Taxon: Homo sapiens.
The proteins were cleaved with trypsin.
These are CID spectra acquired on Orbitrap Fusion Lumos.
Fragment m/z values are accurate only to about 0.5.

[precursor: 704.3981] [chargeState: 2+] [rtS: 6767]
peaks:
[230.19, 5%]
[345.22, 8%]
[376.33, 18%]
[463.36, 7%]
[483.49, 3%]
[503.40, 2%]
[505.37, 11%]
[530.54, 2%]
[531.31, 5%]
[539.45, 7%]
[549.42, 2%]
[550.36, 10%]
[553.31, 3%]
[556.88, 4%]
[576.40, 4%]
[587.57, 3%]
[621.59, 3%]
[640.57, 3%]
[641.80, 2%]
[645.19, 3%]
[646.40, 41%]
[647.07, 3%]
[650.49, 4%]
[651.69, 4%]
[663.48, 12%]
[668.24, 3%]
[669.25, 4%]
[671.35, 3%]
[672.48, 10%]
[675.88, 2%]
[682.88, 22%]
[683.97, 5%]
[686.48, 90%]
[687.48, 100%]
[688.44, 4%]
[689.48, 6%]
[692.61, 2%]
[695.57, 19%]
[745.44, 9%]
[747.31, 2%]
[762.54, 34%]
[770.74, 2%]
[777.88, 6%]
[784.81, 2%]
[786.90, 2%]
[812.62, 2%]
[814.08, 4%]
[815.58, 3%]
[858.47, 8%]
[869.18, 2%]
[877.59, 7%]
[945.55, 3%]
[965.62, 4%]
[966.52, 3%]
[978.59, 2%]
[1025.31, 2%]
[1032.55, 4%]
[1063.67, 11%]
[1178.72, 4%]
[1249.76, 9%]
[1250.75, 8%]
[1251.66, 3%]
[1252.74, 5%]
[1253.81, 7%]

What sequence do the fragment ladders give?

Given a precursor m/z of 704.3981 and a charge of 2+, the neutral mass equals 1406.782 Da.

y series, reading in from the C-terminus, initial value water plus a proton (19.018):
y1 376.33: +357.31 = K(+229.16)
y2 463.36: +87.03 = S
y3 550.36: +87.00 = S
y4 663.48: +113.12 = L/I
y5 762.54: +99.06 = V
y6 877.59: +115.05 = D
y7 1063.67: +186.08 = W
Difference between MH+ and the last y ion: 344.12 = D with the terminal +229.16

b ladder, read from the N-terminal end, beginning with a proton (1.007):
b1 345.22: +344.21 = D with the terminal +229.16
b2 531.31: +186.09 = W
b3 646.40: +115.09 = D
b4 745.44: +99.04 = V
b5 858.47: +113.03 = L/I
b6 945.55: +87.08 = S
b7 1032.55: +87.00 = S
Going from the last b ion to the whole peptide (MH+ minus water): 357.23 = K(+229.16)

Answer: the peptide is [TMT6plex]-DWDVLSSK[TMT6plex], with calculated mass 1406.781 Da. These steps cannot tell L from I.

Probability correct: 99%
Assigned peaks: 646.40 (b3), 762.54 (y5), 695.57 (precursor-H2O^2), 376.33 (y1), 663.48 (y4), 1063.67 (y7), 550.36 (y3), 745.44 (b4), 858.47 (b5), 345.22 (b1), 463.36 (y2), 877.59 (y6), 531.31 (b2), 1032.55 (b7), 945.55 (b6), 503.40 (a2)